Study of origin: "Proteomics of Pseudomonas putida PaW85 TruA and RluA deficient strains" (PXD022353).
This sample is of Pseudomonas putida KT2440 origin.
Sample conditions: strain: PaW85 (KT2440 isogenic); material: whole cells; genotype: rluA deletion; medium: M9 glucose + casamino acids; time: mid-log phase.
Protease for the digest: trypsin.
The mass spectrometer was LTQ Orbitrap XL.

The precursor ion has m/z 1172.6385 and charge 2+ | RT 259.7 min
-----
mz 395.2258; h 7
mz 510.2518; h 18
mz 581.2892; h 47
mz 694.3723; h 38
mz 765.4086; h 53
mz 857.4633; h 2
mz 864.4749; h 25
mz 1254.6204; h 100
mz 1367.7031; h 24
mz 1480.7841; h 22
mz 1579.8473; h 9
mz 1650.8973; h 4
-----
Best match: (pyro)-QALVDALAVLLPGQDFQFFLR
Certainty: probable, 90%
PTMs: cyclisation to pyroglutamate on the N-terminus; Chemical formula: C112H170N26O29; Precursor error: -0.1 ppm; Intensity explained: 100%; Bond coverage: 9 of 20; Organism: Pseudomonas putida; Neutral mass: 2343.262 Da; Stretches of unproven order: Q1-V4, P12-D15, F16-R21
What each peak is:
mz,ion
395.23,b4
510.25,b5
581.29,b6
694.37,b7
765.41,b8
857.46,y6
864.47,b9
1254.62,y10
1367.70,y11
1480.78,y12
1579.85,y13
1650.90,y14